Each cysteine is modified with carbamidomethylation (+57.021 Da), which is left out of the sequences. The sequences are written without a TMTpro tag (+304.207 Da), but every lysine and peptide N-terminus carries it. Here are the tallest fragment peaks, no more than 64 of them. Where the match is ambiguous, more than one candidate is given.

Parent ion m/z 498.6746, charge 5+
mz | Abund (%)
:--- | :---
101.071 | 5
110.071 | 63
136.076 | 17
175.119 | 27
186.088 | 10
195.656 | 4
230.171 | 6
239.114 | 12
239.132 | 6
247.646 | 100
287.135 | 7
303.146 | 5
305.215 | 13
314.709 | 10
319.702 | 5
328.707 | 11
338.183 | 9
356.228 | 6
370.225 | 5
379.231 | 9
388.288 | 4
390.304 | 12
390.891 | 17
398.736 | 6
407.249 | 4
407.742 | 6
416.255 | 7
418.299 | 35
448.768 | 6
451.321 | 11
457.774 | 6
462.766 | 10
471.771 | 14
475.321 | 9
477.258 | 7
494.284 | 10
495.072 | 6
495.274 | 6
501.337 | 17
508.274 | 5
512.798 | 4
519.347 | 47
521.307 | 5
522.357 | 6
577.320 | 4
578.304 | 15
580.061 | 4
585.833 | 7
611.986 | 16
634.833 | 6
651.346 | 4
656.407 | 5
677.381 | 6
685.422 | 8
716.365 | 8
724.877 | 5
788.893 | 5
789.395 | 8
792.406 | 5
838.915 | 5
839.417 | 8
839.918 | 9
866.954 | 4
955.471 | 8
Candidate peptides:
1. ITHTGQVYDEKDYRR	0.99
Modified residues: only the fixed ones
Chemical formula: C97[13C]14H175N27[15N]4O33
Precursor error: +1.9 ppm
Bonds covered: 11 of 14
Source protein: NADH dehydrogenase [ubiquinone] iron-sulfur protein 6, mitochondrial (Ndufs6, P52503)
Residues the ladder does not order: Y8-D9, K11-D12, Y13-R14
Ion assignments:
y1 175.12
y3 494.28
y3^2 247.65
y6^2 585.83
y6^3 390.89
y11^2 866.95
y11^3 578.30
y12^3 611.99
b1 418.30
b2 519.35
b3 656.41
b3^2 328.71
b4^2 379.23
b5^2 407.74
b6^2 471.77
b7^2 521.31
b10^2 724.88
y3-NH3 477.26
y3-NH3^2 239.13
y6-NH3^2 577.32
y7-NH3^2 634.83
b2-H2O 501.34
b3-H2O^2 319.70
b4-H2O^2 370.23
b5-H2O^2 398.74
b6-H2O^2 462.77
b9-H2O^2 651.35
b10-NH3^2 716.37
a1 390.30
parent-H2O^5 495.07
parent-NH3^5 495.27
int GQ 186.09
int TH 239.11
int TGQ 287.14
int DEK 677.38
int DEKD 792.41
imm. Q 101.07
imm. H 110.07
imm. Y 136.08
whole tag 305.22

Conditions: Origin (species): Mus musculus. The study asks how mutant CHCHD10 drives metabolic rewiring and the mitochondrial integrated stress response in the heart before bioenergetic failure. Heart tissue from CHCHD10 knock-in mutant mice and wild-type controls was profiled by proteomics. Sample details: material: heart. The peptides come from proteins digested with trypsin. Instrument and fragmentation method: Orbitrap Fusion Lumos, HCD.